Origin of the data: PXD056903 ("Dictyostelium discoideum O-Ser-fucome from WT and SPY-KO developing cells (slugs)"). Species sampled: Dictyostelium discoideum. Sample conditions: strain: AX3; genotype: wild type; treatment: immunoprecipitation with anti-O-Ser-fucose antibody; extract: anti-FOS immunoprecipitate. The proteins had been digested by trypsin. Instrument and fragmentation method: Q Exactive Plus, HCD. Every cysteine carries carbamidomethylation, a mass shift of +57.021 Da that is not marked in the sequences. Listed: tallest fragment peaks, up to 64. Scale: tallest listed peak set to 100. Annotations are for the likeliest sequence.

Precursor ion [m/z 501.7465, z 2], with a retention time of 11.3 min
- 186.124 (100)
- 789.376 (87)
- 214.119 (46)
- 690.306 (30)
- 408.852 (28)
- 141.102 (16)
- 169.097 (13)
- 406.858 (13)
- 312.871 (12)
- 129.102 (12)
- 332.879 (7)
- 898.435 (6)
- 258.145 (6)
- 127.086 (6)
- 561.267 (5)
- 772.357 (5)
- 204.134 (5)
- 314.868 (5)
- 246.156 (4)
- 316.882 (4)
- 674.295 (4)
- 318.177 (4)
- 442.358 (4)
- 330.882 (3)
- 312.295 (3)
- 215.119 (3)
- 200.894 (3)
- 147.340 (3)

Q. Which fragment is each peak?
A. 204.134 (y2 +GK), 318.177 (y3 +N), 561.267 (y5 +NE), 690.306 (y6 +E), 789.376 (y7 +V), 214.119 (b2 +NV), 129.102 (y1-18), 186.124 (a2), 215.119 (b2+i)

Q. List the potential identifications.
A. NVVENENGK (99%)

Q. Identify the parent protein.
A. Polyadenylate-binding protein 1-A (pabpc1A, Q54BM2), residues 243 to 251.

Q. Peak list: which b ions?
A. b2.